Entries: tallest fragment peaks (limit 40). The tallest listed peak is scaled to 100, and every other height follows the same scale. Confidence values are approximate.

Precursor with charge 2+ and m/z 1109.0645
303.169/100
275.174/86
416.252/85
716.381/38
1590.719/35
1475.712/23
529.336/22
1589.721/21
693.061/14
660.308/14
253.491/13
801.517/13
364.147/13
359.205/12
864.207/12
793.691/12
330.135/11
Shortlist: {"[+26.0157]-YLLLVDWNTLEDHTVGFR": "toss-up"}
Observed mass: 2216.114 Da
Annotation:
303.169	b2
275.174	a2
416.252	b3
716.381	y6
1590.719	y13 13C
529.336	b4
1589.721	y13

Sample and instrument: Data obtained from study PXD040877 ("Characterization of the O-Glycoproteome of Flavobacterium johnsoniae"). Sample from Flavobacterium johnsoniae UW101. Recorded for this sample: strain: UW101; material: soluble fraction; extract: SDS-PAGE gel bands, trypsin digest. Protease used: trypsin. What were the spectra measured on? Orbitrap Fusion Lumos.